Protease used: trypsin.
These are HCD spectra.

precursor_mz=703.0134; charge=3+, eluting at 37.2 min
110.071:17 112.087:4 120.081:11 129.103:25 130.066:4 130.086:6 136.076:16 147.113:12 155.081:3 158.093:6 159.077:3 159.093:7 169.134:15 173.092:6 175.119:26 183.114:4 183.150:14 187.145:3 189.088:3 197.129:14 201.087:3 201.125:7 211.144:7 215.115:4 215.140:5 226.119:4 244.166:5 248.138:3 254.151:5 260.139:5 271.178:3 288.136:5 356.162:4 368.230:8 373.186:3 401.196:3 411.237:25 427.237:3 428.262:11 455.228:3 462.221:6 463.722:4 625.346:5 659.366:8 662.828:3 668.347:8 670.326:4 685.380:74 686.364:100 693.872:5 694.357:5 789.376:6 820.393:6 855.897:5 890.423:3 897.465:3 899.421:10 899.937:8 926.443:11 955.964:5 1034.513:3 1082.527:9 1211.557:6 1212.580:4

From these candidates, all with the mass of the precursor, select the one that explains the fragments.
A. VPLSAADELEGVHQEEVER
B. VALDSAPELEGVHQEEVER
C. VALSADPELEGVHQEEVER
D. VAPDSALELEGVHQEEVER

A

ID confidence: 99%
Annotation: 175.119 = y1 | 789.376 = y6 | 926.443 = y7 | 463.722 = y7++ | 1211.557 = y10 | 662.828 = y11++ | 820.393 = y14++ | 855.897 = y15++ | 899.421 = y16++ | 955.964 = y17++ | 197.129 = b2 | 1082.527 = b11 | 158.093 = y1-NH3 | 890.423 = y16-H2O++ | 169.134 = a2 | 110.071 = H immonium | 112.087 = R-NH3 immonium